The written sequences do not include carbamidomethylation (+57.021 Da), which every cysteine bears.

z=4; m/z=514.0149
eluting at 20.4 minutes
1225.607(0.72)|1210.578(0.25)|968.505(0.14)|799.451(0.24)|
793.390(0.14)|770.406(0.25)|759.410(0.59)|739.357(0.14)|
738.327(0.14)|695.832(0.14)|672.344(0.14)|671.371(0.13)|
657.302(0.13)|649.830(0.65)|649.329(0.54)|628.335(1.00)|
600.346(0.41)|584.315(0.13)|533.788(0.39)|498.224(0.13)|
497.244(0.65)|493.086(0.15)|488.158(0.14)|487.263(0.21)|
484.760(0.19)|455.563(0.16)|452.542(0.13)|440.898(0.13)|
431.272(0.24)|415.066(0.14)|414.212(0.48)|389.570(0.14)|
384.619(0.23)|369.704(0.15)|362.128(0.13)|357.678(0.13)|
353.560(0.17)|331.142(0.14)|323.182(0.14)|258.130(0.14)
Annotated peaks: y4 (431.27); y7 +AQE (759.41); y10 2+ +VAH (533.79); y12 2+ +AC (649.33); b3 +QRE (414.21); b4 2+ +T (258.13); b5 +L (628.34); b4-H2O (497.24); b4-NH3 (498.22); b6-H2O 2+ (369.70); a5 (600.35); internal ACV (331.14); y12 2+ M+1 (649.83)
Likeliest peptide: QRETLQACVAHAQEAGRK [90%]
Modified residues: only the fixed ones; Molecular formula: C83H141N31O28S; Calculated monoisotopic mass: 2052.0283 Da; Share of listed intensity explained: 53%; Cleavages seen: 7 of 17; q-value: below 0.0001; Species: Caulobacter vibrioides

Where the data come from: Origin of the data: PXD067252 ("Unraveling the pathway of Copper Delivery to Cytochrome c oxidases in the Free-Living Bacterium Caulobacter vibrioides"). Sample origin: Caulobacter vibrioides NA1000. The sample: strain: NA1000; material: whole cells. Proteolysis was carried out with trypsin. The instrument used was timsTOF Pro.